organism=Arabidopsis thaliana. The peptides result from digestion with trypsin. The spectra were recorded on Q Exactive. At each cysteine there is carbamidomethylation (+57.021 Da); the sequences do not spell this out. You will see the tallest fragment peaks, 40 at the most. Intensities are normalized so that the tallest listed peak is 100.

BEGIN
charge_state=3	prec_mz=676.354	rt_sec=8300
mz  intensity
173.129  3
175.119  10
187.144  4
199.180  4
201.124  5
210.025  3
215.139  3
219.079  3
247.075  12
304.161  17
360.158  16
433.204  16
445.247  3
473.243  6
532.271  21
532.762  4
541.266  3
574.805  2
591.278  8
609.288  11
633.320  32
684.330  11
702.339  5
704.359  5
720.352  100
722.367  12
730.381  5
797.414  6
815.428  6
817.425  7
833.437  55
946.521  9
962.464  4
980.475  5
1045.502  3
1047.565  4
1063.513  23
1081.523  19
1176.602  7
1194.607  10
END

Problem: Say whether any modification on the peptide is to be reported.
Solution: No, none to report.

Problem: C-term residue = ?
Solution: R, arginine.

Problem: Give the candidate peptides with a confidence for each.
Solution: MDLIKESYTILSTVEER
How sure: 99%

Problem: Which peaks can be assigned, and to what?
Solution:
y6 720.352
y7 833.437
y5 633.320
b9-H2O 1063.513
y4 532.271
b9 1081.523
y2 304.161
b3 360.158
y3 433.204
b2 247.075
b10 1194.607
y1 175.119
y8 946.521
b10-H2O 1176.602
y7-H2O 815.428
b4 473.243
b8 980.475
LS internal 201.124
y6-H2O 702.339
b6 730.381
b8-H2O 962.464
TI-CO internal 187.144
y9 1047.565
LS-CO internal 173.129
a4 445.247
a2 219.079
TI internal 215.139
b9^2+ 541.266

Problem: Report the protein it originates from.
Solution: NAD(P)H-quinone oxidoreductase subunit U, chloroplastic (ndhU, Q84VQ4), residues 136 to 152; number of other genes with the same peptide: 2.

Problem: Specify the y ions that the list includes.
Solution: y1, y2, y3, y4, y5, y6, y7, y8 and y9.